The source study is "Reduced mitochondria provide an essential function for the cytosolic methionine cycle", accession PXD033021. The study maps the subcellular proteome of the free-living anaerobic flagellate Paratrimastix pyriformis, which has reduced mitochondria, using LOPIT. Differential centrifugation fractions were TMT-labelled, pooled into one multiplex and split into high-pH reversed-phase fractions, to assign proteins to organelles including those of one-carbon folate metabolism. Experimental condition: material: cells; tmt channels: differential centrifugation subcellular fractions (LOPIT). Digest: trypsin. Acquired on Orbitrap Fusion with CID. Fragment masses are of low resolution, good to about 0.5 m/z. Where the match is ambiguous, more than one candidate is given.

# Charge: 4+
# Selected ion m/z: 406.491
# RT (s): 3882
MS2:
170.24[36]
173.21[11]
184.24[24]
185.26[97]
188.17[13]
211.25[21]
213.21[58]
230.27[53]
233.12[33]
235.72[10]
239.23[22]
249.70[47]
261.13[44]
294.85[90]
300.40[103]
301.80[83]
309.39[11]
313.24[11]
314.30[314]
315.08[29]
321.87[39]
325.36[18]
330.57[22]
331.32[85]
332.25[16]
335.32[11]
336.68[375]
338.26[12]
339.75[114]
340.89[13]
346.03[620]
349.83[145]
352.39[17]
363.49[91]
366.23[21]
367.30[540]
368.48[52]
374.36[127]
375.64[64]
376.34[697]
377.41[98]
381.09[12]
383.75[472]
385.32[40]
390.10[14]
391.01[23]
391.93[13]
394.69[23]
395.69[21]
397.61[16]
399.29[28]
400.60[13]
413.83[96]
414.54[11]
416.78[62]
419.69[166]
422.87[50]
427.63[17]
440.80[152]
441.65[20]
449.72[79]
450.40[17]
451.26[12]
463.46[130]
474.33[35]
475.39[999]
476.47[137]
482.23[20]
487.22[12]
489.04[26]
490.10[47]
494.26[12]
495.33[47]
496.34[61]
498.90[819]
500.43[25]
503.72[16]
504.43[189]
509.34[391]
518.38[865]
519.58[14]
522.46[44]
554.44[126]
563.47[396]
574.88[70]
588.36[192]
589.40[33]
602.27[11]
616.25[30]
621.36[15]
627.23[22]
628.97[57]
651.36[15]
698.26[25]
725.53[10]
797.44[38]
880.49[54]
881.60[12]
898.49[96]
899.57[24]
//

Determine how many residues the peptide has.
Number of residues: 10.

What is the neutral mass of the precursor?
Computed: 1621.935 Da. Method: (m/z − 1.00728) × 4.

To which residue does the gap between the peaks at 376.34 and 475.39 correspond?
Gap of 99.05 observed, consistent with residue mass 99.07 for valine (V).

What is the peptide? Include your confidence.
[TMT6plex]-HMEAVTHLVK[TMT6plex] [99%]

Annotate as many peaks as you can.
475.39 y2, 518.38 b7++, 498.90 y7++, 376.34 y1, 346.03 b7+++, 367.30 b1, 383.75 b8+++, 563.47 y8++, 509.34 b7-H2O++, 314.30 b3++, 588.36 y3, 419.69 y9+++, 440.80 b6-H2O++, 349.83 b4++, 476.47 y2 isotope, 463.46 y6++, 554.44 y8-H2O++, 377.41 y1 isotope, 898.49 b6, 413.83 y5++, 363.49 y4++, 294.85 y3++, 574.88 b8++, 628.97 y9++, 880.49 b6-H2O, 368.48 b1 isotope, 249.70 b2++, 797.44 b5, 589.40 y3 isotope, 399.29 b5++, 899.57 b6 isotope, 881.60 b6-H2O isotope

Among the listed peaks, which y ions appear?
y1, y2, y3, y4, y5, y6, y7, y8 and y9.

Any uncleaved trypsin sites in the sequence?
Missed sites: 0.